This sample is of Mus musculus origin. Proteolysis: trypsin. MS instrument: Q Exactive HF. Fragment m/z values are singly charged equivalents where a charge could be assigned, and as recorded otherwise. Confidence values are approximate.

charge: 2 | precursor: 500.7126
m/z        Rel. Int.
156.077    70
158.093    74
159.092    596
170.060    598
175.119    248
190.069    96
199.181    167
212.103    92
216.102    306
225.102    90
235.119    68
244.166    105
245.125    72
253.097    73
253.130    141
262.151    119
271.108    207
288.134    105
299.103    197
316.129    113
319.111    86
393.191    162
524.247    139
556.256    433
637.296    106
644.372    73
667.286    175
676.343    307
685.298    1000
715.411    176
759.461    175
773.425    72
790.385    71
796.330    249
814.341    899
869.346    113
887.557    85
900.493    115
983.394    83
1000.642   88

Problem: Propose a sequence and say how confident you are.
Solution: WEEYMSR (prob. 99%)

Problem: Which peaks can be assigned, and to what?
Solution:
  685.298 y5
  814.341 y6
  159.092 imm(W)
  556.256 y4
  796.330 y6-H2O
  175.119 y1
  667.286 y5-H2O
  393.191 y3
  262.151 y2
  316.129 b2
  288.134 a2
  158.093 y1-NH3
  245.125 y2-NH3